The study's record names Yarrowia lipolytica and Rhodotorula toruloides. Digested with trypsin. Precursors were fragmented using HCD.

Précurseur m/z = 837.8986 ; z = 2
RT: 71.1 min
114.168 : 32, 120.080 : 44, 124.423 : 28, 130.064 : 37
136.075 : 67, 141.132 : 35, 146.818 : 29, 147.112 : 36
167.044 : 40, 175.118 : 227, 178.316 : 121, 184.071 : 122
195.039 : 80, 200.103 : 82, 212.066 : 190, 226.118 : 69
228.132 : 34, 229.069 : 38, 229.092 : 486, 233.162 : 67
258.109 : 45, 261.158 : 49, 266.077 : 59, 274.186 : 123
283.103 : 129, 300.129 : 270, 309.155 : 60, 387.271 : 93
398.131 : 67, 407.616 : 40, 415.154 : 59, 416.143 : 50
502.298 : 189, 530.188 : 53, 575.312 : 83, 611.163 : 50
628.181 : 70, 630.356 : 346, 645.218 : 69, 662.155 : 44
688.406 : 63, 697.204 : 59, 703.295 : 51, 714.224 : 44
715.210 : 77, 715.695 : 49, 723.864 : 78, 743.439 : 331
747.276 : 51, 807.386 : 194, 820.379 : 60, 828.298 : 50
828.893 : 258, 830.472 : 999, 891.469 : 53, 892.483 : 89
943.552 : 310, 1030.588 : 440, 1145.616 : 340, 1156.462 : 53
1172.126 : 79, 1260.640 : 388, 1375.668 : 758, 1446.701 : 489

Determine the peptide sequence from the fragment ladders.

Precursor at m/z 837.8986 and 2+, hence neutral mass 1673.783 Da.

y ladder, read from the C-terminal end, beginning with water plus a proton (19.018):
y1 175.118: +156.100 = R
y2 274.186: +99.068 = V
y3 387.271: +113.085 = L/I
y4 502.298: +115.027 = D
y5 630.356: +128.058 = Q
y6 743.439: +113.083 = L/I
y7 830.472: +87.033 = S
y8 943.552: +113.080 = L/I
y9 1030.588: +87.036 = S
y10 1145.616: +115.028 = D
y11 1260.640: +115.024 = D
y12 1375.668: +115.028 = D
y13 1446.701: +71.033 = A
From the last y ion up to MH+: 228.09 = possibly M + P, or N + N

b-ion series, N-terminus onward, starting at 1.007 (a proton):
b2 229.092: +228.085 = possibly M + P, or N + N
b3 300.129: +71.037 = A
b4 415.154: +115.025 = D
b5 530.188: +115.034 = D

These steps get as far as (228.085 Da)ADDDSLSLQDLVR, leaving the gaps open. L = Leu or Ile.

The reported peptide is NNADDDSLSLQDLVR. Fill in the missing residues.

Gap 228.085 -> NN (228.086)
The peptide's calculated mass is 1673.786 Da.

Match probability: 0.99
Matched peaks: y1 at 175.118, y2 at 274.186, y3 at 387.271, y4 at 502.298, y5 at 630.356, y6 at 743.439, y7 at 830.472, y8 at 943.552, y9 at 1030.588, y10 at 1145.616, y11 at 1260.640, y12 at 1375.668, y13 at 1446.701, b2 at 229.092, b3 at 300.129, b4 at 415.154, b5 at 530.188, b2-NH3 at 212.066, b3-NH3 at 283.103, b4-NH3 at 398.131, b6-NH3 at 628.181, b7-H2O at 714.224, b7-NH3 at 715.210, b8-NH3 at 828.298, b11-NH3 at 1156.462, precursor-H2O²⁺ at 828.893, internal NADD at 416.143